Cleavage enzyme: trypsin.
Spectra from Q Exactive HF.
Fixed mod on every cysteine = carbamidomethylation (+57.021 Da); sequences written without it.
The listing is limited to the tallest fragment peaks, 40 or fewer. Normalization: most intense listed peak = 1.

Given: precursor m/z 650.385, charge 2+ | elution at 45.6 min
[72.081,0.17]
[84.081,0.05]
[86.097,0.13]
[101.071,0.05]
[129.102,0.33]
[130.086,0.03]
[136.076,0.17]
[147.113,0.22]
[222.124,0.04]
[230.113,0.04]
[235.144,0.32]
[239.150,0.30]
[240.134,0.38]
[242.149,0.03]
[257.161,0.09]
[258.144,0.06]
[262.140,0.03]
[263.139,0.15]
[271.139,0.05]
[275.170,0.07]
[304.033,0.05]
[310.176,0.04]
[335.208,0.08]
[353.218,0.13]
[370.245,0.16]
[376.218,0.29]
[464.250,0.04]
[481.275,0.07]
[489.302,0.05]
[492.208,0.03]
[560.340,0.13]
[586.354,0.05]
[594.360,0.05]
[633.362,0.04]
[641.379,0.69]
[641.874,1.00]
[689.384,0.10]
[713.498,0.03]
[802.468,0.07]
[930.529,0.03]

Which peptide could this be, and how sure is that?
QKLQLEAITQK (very strong, 99%)

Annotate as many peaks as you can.
y(1) at 147.113; y(2) at 275.170; y(3) at 376.218; y(4) at 489.302; y(5) at 560.340; y(6) at 689.384; y(7) at 802.468; y(8) at 930.529; y(10)²⁺ at 586.354; b(2) at 257.161; b(3) at 370.245; y(1)-H2O at 129.102; y(1)-NH3 at 130.086; y(2)-NH3 at 258.144; b(2)-H2O at 239.150; b(2)-NH3 at 240.134; b(3)-NH3 at 353.218; b(4)-NH3 at 481.275; b(5)-NH3 at 594.360; a(1) at 101.071; prec-H2O²⁺ at 641.379; prec-NH3²⁺ at 641.874; int TQ at 230.113; int LQ at 242.149; imm. K-NH3 at 84.081; imm. L/I at 86.097